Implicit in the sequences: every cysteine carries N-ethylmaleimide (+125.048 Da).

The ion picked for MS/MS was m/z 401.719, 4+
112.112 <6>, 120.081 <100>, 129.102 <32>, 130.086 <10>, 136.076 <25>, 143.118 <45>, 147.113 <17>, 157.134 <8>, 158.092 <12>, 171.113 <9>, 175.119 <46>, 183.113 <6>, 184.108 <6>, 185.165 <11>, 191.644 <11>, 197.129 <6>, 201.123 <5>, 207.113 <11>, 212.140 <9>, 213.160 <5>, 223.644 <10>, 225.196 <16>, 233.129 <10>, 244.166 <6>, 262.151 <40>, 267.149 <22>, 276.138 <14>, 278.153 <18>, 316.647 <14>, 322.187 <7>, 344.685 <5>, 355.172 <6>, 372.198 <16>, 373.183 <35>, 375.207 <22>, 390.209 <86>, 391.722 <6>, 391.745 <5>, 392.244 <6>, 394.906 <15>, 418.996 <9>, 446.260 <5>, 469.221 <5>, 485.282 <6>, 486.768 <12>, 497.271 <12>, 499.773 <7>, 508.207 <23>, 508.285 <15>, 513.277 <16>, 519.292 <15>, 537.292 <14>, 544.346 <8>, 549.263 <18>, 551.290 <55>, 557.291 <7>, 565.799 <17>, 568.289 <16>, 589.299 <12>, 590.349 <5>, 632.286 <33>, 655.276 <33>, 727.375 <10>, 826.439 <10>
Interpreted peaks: {"y1": 175.119, "y2": 262.151, "y3": 390.209, "y8 2+": 508.285, "y9 2+": 565.799, "b2": 276.138, "b3": 375.207, "b5": 589.299, "b8 2+": 486.768, "b9 2+": 551.290, "y1-NH3": 158.092, "y3-H2O": 372.198, "y3-NH3": 373.183, "y4-H2O": 485.282, "y8-NH3 2+": 499.773, "y9-NH3 2+": 557.291, "b2-CH4SO": 212.140, "int LRNE": 513.277}
Proposed sequence: M(+15.99)KVVDLRNELQSR
How sure: very high
Also possible: none
Modifications: oxidation on M1 | Stretches of unproven order: M1-K2, L6-N8

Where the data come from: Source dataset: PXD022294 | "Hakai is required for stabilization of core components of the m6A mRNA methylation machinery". This one is from Drosophila melanogaster. Sample conditions: strain: S2R+; material: cells; genotype: control knockdown (lacZ dsRNA). The protease here was trypsin. Spectra from Q Exactive Plus, fragmentation method HCD.